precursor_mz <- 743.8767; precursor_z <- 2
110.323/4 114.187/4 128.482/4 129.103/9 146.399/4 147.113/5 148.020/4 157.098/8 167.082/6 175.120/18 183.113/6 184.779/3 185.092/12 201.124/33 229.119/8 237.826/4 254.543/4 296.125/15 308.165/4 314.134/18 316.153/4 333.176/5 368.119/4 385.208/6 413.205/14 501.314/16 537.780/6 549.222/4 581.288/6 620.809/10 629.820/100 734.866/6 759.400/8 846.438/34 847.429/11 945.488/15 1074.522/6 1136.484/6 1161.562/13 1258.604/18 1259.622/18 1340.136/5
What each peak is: y1 at 175.12; y4 at 501.31; y6 at 759.40; y7 at 846.44; y8 at 945.49; y9 at 1074.52; y9++ at 537.78; y10 at 1161.56; y10++ at 581.29; y11 at 1258.60; y11++ at 629.82; b2 at 229.12; b4 at 413.21; y11-H2O++ at 620.81; b3-H2O at 308.17; a2 at 201.12; a4 at 385.21; precursor-H2O++ at 734.87; internal PS-CO at 157.10; internal PS-H2O at 167.08; internal PS at 185.09; internal PSE-H2O at 296.13; internal PSE at 314.13; internal SEV at 316.15
First choice: EVPSEVSEEPTKR, 99%
Mass error: +5.2 ppm | Matched intensity: 79% | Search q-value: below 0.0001 | Protein: Unconventional prefoldin RPB5 interactor (Uri1, Q3TLD5) | Taxon: Mus musculus | Residues the ladder does not order: E1-V2, P10-K12

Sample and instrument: In terms of species, the sample is from Mus musculus. Protein digestion was performed with trypsin. The spectra come from Q Exactive Plus, and fragmentation was by HCD.